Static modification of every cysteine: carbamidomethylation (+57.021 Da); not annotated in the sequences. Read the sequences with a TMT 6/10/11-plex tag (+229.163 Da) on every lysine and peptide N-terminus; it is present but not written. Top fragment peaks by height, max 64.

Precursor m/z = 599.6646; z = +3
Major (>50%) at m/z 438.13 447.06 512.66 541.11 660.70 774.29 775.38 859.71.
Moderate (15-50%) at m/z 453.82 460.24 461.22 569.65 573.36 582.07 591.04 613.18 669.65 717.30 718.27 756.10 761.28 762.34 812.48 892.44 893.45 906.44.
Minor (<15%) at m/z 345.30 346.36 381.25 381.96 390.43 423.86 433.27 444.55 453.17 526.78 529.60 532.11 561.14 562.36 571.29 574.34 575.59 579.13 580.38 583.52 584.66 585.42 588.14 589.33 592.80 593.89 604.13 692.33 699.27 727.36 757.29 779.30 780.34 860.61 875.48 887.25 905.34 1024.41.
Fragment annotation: 345.30 y3 +GLR, 460.24 y4 +D, 573.36 y5 +I, 717.30 y7 +GS, 774.29 y8 +G, 905.34 y9 +M, 453.17 y9²⁺, 692.33 b4, 779.30 b5 +S, 892.44 b6 +I, 512.66 b7²⁺ +M, 541.11 b8²⁺ +G, 569.65 b9²⁺ +G, 613.18 b10²⁺ +S, 669.65 b11²⁺ +I, 761.28 b5-H2O, 574.34 y5 isotope
ID: ISVYSIMGGSIDGLR
Confidence: 99%
Elemental formula: C76[13C]4H134N19[15N]O24S; Calculated monoisotopic mass: 1795.9705 Da; Error: +0.8 ppm; Share of listed intensity explained: 40%; Order taken from the database: I1-Y4, G13-R15

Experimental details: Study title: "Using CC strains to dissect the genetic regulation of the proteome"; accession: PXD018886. This one is from Mus musculus. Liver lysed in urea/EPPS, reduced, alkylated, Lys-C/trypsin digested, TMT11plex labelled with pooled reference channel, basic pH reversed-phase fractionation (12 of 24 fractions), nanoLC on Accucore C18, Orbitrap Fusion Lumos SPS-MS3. Recorded for this sample: material: liver; strain: Collaborative Cross inbred strains (mixed); mixed: 10 Collaborative Cross mice of both sexes plus pooled reference channel. Digestion enzyme: trypsin. Acquisition: CID on Orbitrap Fusion Lumos. Fragments were measured at unit resolution, so match them within 0.5 m/z.